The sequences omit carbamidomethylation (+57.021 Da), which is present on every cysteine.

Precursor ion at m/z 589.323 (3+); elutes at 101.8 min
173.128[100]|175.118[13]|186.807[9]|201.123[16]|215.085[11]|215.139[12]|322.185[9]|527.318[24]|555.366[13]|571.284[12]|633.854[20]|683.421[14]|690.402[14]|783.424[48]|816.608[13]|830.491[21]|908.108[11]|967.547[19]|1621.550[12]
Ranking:
1) SLGELGLEHFQAPLVR | confident
Modified residues: none | Calculated mass: 1764.9523 Da | Bond coverage: 8 of 15 | Taxon: Homo sapiens | Measured neutral mass: 1764.947 Da | Order not fixed by the main ion series: S1-L2, G3-E4, G6-E8, A12-V15
Fragment ions: a2 (173.128), y1 (175.118), b2 (201.123), y5 (555.366), y11^2 (633.854), y6 (683.421), y12^2 (690.402), y14^2 (783.424), y7 (830.491), y8 (967.547)

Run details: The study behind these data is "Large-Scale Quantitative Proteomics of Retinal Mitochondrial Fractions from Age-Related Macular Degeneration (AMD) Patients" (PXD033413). Biological source: Homo sapiens. Protein cleavage by trypsin. The spectra were recorded on Orbitrap Fusion Lumos.